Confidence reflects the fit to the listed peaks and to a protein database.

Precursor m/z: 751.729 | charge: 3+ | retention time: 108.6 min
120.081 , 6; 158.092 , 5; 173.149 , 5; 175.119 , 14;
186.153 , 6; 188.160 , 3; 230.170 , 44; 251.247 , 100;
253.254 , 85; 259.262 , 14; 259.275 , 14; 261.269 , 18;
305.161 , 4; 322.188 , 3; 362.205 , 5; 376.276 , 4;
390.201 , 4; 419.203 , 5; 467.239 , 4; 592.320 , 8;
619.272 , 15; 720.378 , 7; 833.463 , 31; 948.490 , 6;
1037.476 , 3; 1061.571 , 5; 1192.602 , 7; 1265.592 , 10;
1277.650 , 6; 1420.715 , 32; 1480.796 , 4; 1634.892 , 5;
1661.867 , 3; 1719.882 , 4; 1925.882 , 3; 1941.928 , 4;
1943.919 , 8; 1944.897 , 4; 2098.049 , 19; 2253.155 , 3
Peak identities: [(175.12, "y1+ +R"), (322.19, "y2+ +F"), (592.32, "y5+ +GVN"), (720.38, "y6+ +Q"), (948.49, "y8+ +EV"), (1061.57, "y9+ +L"), (1277.65, "y11+ +SE"), (390.20, "b1+ +[+229.1629]-C[+57.0215]"), (619.27, "b3+ +ND"), (1192.60, "b6+ +K[+229.1629]SE"), (1661.87, "b10+"), (158.09, "y1-NH3+"), (305.16, "y2-NH3+"), (419.20, "y3-NH3+"), (362.21, "a1+"), (120.08, "imm(F)"), (230.17, "tag ion")]
Putative peptide: [+229.1629]-C[+57.0215]NDK[+229.1629]SELEVQGVNFR, 99%
Molecular formula: C90[13C]8H159N25[15N]2O31S; Theoretical neutral mass: 2252.1625 Da; Backbone bonds with an ion: 9 of 14; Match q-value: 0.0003; From protein: Lysosome-associated membrane glycoprotein 5 (MGAL_10B004099, A0A8B6HCL9); Protein positions: 412-426; Species: Mytilus galloprovincialis; Order not shown by the fragments: N2-D3, S5-E6, E8-V9, G11-N13

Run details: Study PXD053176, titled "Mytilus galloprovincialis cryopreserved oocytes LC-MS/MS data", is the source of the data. The sample was sourced from Mytilus galloprovincialis. Sample conditions: material: oocytes; multiplexed conditions: seawater control, DMSO 1.5 M, ethylene glycol 1.5 M, each cryoprotectant with flash freezing or monitored slow freezing; fraction: 4. Cleavage enzyme: trypsin. Spectra were acquired on LTQ Orbitrap Elite.